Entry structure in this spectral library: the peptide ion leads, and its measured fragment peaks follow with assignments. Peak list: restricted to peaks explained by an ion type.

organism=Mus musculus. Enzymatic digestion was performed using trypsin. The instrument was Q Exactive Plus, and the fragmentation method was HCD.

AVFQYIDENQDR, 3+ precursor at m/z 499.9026
120.081[100] [Imm-F]
136.075[74] [Imm-Y]
143.118[49] [a2]
171.112[22] [b2]
175.119[56] [y1]
418.204[14] [y3]
439.197[13] [internal FQY]
532.246[29] [y4]
661.286[28] [y5]
776.315[49] [y6]
1052.467[13] [y8]
Confidence: 99%

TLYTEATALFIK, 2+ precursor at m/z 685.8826
120.081[7] [Imm-F]
129.102[5] [y1-H2O]
130.086[4] [y1-NH3]
136.076[46] [Imm-Y]
147.113[9] [y1]
187.144[100] [a2]
215.139[37] [b2]
237.123[10] [internal YT-CO]
247.107[6] [internal YT-H2O]
260.197[6] [y2]
265.118[7] [internal YT]
378.202[4] [b3]
407.265[13] [y3]
433.244[3] [internal TALF]
520.348[8] [y4]
591.386[7] [y5]
692.434[10] [y6]
763.470[16] [y7]
892.513[18] [y8]
993.560[24] [y9]
1156.624[22] [y10]
Confidence: 99%

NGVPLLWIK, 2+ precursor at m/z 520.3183
72.081[54] [Imm-V]
84.081[12] [Imm-K-NH3]
86.097[100] [Imm-L/I]
129.102[18] [y1-H2O]
147.112[18] [y1]
172.071[44] [b2]
183.149[8] [internal PL-CO]
211.144[14] [internal PL]
254.113[13] [b3-NH3]
260.196[7] [y2]
271.140[29] [b3]
300.170[7] [internal LW]
324.227[20] [internal PLL]
446.277[11] [y3]
510.307[17] [internal PLLW]
559.359[8] [y4]
769.495[36] [y6]
Confidence: 99%

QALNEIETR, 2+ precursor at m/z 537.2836
84.045[15] [Imm-E-H2O]
86.097[100] [Imm-L/I]
101.071[13] [a1]
172.108[34] [a2]
175.119[21] [y1]
182.092[50] [b2-H2O]
183.077[7] [b2-NH3]
200.102[25] [b2]
228.134[15] [internal LN]
244.092[11] [internal NE]
259.140[5] [y2-NH3]
276.166[69] [y2]
295.176[8] [b3-H2O]
296.160[16] [b3-NH3]
313.187[14] [b3]
357.178[7] [internal LNE]
387.198[8] [y3-H2O]
405.209[48] [y3]
409.220[6] [b4-H2O]
410.203[7] [b4-NH3]
518.293[51] [y4]
528.277[96] [p-H2O++]
539.248[14] [b5-NH3]
629.325[11] [y5-H2O]
647.335[42] [y5]
744.354[18] [y6-NH3]
761.377[83] [y6]
780.384[10] [b7-H2O]
874.461[70] [y7]
945.500[15] [y8]
Confidence: 99%